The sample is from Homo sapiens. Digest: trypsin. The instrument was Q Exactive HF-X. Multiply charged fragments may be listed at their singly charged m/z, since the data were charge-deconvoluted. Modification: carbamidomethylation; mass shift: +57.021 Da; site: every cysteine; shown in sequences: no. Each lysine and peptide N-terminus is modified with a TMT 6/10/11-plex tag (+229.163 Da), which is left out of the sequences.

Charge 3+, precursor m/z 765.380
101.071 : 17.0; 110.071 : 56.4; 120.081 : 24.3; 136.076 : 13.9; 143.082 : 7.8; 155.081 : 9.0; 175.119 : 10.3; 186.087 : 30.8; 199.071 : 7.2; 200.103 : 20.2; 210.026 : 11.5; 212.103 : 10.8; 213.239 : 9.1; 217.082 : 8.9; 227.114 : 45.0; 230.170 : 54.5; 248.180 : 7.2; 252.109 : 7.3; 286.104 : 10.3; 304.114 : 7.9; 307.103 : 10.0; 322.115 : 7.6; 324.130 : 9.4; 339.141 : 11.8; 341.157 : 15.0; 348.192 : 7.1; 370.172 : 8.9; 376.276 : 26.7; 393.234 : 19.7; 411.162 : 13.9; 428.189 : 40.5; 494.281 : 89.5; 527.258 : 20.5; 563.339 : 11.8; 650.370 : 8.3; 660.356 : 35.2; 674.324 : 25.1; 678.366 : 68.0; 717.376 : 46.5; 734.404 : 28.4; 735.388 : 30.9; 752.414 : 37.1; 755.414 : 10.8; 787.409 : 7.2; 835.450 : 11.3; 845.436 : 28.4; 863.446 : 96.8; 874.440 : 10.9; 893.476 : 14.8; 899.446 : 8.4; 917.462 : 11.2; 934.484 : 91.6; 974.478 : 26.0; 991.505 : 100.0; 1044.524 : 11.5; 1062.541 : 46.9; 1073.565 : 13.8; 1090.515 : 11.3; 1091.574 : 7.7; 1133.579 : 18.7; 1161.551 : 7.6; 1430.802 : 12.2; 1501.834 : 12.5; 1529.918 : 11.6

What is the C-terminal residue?
The residue is alanine (A).

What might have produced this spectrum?
YTPSGQAGAAASESLFVSNHA (confidence 99%)

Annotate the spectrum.
mz,ion
991.505,b8
863.446,b6
934.484,b7
494.281,b2
678.366,b4
110.071,imm. H
230.170,tag ion
1062.541,b9
717.376,b5-H2O
227.114,y2
428.189,y4
660.356,b4-H2O
735.388,b5
186.087,GQ internal
845.436,b6-H2O
974.478,b8-NH3
674.324,y6
120.081,imm. F
527.258,y5
200.103,QA internal
393.234,b1
1133.579,b10
101.071,imm. Q
341.157,y3
411.162,y4-NH3
136.076,imm. Y
563.339,a3
339.141,SNH internal
1044.524,b9-H2O
835.450,a6
1090.515,y10
917.462,b7-NH3
874.440,y8
286.104,SES-H2O internal
324.130,y3-NH3
370.172,PSGQ internal
217.082,SE internal
650.370,a4
304.114,SES internal
143.082,AA internal
1161.551,y11
252.109,NH internal
787.409,y7
199.071,SE-H2O internal
348.192,SLF internal

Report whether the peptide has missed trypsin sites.
No, none.

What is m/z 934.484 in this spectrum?
That peak, m/z 934.484, is b7: the first 7 residues (YTPSGQA), charge 1+.